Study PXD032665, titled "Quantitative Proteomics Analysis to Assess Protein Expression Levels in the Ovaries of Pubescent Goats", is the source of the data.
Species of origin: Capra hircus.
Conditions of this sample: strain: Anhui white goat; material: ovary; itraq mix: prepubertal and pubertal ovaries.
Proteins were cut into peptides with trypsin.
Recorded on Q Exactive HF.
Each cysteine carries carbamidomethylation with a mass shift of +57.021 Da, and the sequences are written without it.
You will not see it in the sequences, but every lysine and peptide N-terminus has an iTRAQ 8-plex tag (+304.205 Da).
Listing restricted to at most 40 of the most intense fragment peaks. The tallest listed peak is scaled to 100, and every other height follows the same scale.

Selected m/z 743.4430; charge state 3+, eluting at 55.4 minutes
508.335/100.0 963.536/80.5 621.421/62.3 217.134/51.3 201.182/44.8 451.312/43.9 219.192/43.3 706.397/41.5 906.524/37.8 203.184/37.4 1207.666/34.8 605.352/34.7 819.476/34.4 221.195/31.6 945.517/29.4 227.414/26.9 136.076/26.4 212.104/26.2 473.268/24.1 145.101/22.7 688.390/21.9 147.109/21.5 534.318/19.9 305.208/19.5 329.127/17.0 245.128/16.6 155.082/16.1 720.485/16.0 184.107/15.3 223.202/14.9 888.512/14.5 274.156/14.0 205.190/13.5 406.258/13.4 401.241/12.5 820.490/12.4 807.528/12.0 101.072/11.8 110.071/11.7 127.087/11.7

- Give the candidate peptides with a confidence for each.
  TQATLSGPFLTSVLGK (confidence 0.99)

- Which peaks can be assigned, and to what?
  101.072 is immonium Q, 127.087 is int. GP-CO, 155.082 is int. GP, 217.134 is int. PF-CO, 245.128 is int. PF, 305.208 is intact tag, 401.241 is int. LTSV, 406.258 is b_1, 451.312 is y_1, 508.335 is y_2, 534.318 is b_2, 605.352 is b_3, 621.421 is y_3, 688.390 is b_4-H2O, 706.397 is b_4, 720.485 is y_4, 807.528 is y_5, 819.476 is b_5, 888.512 is b_6-H2O, 906.524 is b_6, 945.517 is b_7-H2O, 963.536 is b_7, 1207.666 is b_9

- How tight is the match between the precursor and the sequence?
  Computed m/z 743.4419, giving +1.5 ppm error.

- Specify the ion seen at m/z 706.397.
  Ion b_4 is the peak at m/z 706.397: the first 4 residues (TQAT), charge 1+.

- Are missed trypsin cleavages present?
  No site was missed.

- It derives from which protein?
  Transcobalamin-2 (A0A8C2SBP6), residues 385 to 400; number of other genes with the same peptide: 2.